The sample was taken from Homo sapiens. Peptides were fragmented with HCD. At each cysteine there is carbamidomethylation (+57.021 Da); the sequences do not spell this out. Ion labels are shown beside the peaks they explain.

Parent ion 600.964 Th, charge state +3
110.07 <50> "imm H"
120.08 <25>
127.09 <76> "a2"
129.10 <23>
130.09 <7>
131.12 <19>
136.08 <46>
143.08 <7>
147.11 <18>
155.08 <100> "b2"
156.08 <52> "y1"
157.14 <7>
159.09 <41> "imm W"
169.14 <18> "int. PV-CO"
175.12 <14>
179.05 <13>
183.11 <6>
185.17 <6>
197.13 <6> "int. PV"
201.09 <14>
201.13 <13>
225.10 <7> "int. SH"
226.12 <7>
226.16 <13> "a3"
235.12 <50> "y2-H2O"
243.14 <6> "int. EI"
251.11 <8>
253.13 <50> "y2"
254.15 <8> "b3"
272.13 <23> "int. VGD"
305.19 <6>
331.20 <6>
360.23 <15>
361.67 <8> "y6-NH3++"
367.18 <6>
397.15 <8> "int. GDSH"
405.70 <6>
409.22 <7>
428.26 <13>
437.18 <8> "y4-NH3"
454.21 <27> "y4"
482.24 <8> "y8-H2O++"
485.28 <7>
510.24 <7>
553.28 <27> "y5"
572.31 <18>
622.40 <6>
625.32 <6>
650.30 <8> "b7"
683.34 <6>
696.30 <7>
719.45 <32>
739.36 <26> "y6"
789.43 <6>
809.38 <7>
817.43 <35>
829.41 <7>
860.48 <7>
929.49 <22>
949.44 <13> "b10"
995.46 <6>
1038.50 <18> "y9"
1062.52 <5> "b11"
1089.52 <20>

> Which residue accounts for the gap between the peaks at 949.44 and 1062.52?
A residue mass of 113.08, that of leucine or isoleucine (L/I), matches the observed gap of 113.08.

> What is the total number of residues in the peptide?
Residues: 17.

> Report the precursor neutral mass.
Take the m/z, subtract 1.00728, multiply what remains by 3, and you get 1799.870 Da.

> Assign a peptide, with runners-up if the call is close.
GPVGDSHLGEIWVNSPH (prob. 99%)

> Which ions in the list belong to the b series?
b2, b3, b7, b10 and b11.

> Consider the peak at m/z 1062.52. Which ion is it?
m/z 1062.52 is labelled b11, which refers to the first 11 residues (GPVGDSHLGEI), charge 1+.